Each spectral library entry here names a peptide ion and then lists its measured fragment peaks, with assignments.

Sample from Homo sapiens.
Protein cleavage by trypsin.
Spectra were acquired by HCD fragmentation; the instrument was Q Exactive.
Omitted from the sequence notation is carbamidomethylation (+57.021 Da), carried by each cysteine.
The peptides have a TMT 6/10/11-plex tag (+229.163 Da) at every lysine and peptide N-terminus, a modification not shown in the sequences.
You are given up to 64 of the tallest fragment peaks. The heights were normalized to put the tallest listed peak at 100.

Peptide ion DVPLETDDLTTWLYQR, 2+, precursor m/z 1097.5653
136.076 2 imm(Y)
138.055 10
158.092 2 y1-NH3
159.092 7 imm(W)
168.066 4
175.119 10 y1
176.160 2
183.149 4 int(PL-CO)
186.076 2
188.160 2
204.087 3
211.144 3 int(PL)
230.170 14 cleaved tag
273.212 12
274.092 3
286.151 3 y2-NH3
292.129 2 int(YQ)
303.178 3 y2
340.186 6 int(PLE)
344.194 7
345.197 100 b1
376.276 4
415.268 2
416.271 34 a2
443.262 2
444.266 39 b2
449.216 4 y3-NH3
466.242 5 y3
541.320 5 b3
579.327 4 y4
626.406 4 a4
654.402 10 b4
671.286 5 int(PLETDD)
706.361 2
755.451 3 a5
765.405 5 y5
778.360 3
783.445 8 b5
866.456 4 y6
877.426 2
877.500 3
878.430 3
967.505 4 y7
990.515 4
999.521 6 b7
1080.584 26 y8
1114.548 14 b8
1195.609 15 y9
1227.629 4 b9
1310.640 5 y10
1367.669 3
1411.694 13 y11
1522.726 2 y12-H2O
1540.728 5 y12
1653.810 5 y13
1706.817 4
1729.890 2
1732.864 3 y14-H2O
1750.865 38 y14
1849.933 8 y15
1964.957 2
2018.979 2
2035.993 5
2040.009 4
Conf.: 99%

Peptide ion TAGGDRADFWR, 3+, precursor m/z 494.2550
120.081 18 imm(F)
132.081 7
158.092 20 y1-NH3
159.092 60 imm(W)
175.087 4
175.119 62 y1
176.160 4
183.149 57
188.159 6
211.144 20
212.103 4
230.170 65 cleaved tag
248.181 38
255.109 6
299.150 4
303.223 6 a1
325.186 7
327.145 10
331.218 15 b1
343.172 4 int(DRA)
343.254 7
344.172 16 y2-NH3
361.198 12 y2
369.152 4
376.276 62
380.219 5
394.216 10 b6²⁺
402.255 15 b2
417.207 10 y6-NH3²⁺
425.719 26 y6²⁺
451.255 13
459.277 21 b3
465.804 4
477.324 7
478.242 7 b8-H2O²⁺
487.248 100 b8²⁺
508.266 52 y3
516.295 15 b4
530.324 11
540.254 8 y9²⁺
547.288 6
559.335 9
560.782 14 b9²⁺
562.355 32
623.292 21 y4
631.326 28 b5
632.373 4
639.822 7
648.353 18
662.317 19
663.402 23
694.331 20 y5
760.421 10
770.398 8 b6-NH3
777.446 35
815.363 3
816.363 4
817.366 8
819.375 4
830.498 8
833.408 4 y6-NH3
873.503 7
1062.476 9 y9-NH3
1133.508 6 y10-NH3
Conf.: 99%

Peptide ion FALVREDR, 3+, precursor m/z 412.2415
120.081 40 imm(F)
157.133 3
158.092 8 y1-NH3
162.091 3
166.061 3
173.149 3
175.119 71 y1
191.118 4
194.128 9
222.123 3
230.170 29 cleaved tag
235.119 16
239.149 4
248.181 13
255.108 3
273.119 4 y2-NH3
279.635 6 y4-NH3²⁺
290.146 35 y2
349.244 10 a1
358.759 3
376.276 12
377.238 46 b1
384.152 9
394.224 3 y6²⁺
401.177 12 y3-H2O
406.240 4 p-H2O³⁺
408.769 8 b5²⁺
419.188 18 y3
420.282 17 a2
429.173 3
429.742 12 y7²⁺
436.785 3
447.271 3
448.276 100 b2
459.292 3
465.294 14
479.810 8
493.805 19
498.233 4
500.244 3 int(VRED)
503.278 4
513.334 14
515.256 8
516.242 4
529.342 9
530.802 8 b7²⁺
533.366 9 a3
538.796 8
539.290 13
539.805 23
540.302 23
558.263 25 y4-NH3
561.359 54 b3
614.325 3
626.419 3
657.331 24 y5-NH3
660.428 3 b4
684.365 3
702.379 4
770.414 14 y6-NH3
798.444 3
841.453 18 y7-NH3
906.485 4
924.493 4
Conf.: 99%

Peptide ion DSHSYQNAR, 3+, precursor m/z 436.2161
136.076 20 imm(Y)
158.093 12 y1-NH3
175.119 23 y1
179.093 2
181.098 2
197.104 7 int(SH-CO)
198.088 2
223.108 16 int(SY-CO)
225.098 12 int(SH)
226.083 2
229.130 2 y2-NH3
230.171 10 cleaved tag
243.109 3 int(QN)
246.156 8 y2
248.181 13
251.103 2 int(SY)
262.145 15
263.192 2
271.150 100
273.212 11
275.103 2
276.143 2 b3-H2O²⁺
285.148 29 b3²⁺
292.130 5 int(YQ)
294.154 3
297.121 3
305.661 14
314.667 13
319.659 15 b4-H2O²⁺
326.148 3
328.664 17 b4²⁺
342.726 2
343.173 10 y3-NH3
344.195 2
345.198 43 b1
350.547 11
360.199 15 y3
387.193 12
401.190 2 b5-H2O²⁺
404.235 29 a2
406.173 2 int(YQN)
414.219 9 b2-H2O
418.711 2
429.204 3 y7-H2O²⁺
431.247 10
432.230 55 b2
450.241 2
470.248 7 y4-H2O
471.231 16 y4-NH3
474.226 2 b6²⁺
488.259 26 y4
515.810 3
539.786 2
541.255 2
541.292 11 a3
569.289 11 b3
576.639 2
638.310 6 b4-H2O
651.322 30 y5
656.322 3 b4
720.343 3 y6-H2O
738.355 33 y6
981.969 2
1314.030 2
Conf.: 99%